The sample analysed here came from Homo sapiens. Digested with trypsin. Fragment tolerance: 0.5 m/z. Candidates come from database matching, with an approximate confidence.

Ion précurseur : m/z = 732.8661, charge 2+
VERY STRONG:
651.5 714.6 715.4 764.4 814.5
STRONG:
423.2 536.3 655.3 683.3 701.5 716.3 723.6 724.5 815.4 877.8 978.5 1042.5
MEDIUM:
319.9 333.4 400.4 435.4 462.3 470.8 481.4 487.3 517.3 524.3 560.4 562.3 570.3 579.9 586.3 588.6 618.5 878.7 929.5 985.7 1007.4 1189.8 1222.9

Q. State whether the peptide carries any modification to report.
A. Yes: acetylation on the N-terminus and oxidation on M10.

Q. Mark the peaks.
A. 423.2 [y3], 536.3 [y4], 651.5 [y5], 764.4 [y6], 978.5 [y8], 1222.9 [y10], 655.3 [y11 2+], 487.3 [b4], 701.5 [b6], 814.5 [b7], 929.5 [b8], 1042.5 [b9], 1189.8 [b10], 570.3 [b5-H2O], 683.3 [b6-H2O], 560.4 [a5], 723.6 [precursor-H2O 2+], 815.4 [b7 iso1]

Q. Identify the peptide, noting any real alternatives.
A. (+42.01)-LSDETLIDIM(+15.99)TR
Match confidence: 0.90

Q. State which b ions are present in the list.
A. b4, b6, b7, b8, b9 and b10.

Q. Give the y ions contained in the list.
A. y3, y4, y5, y6, y8, y10 and y11.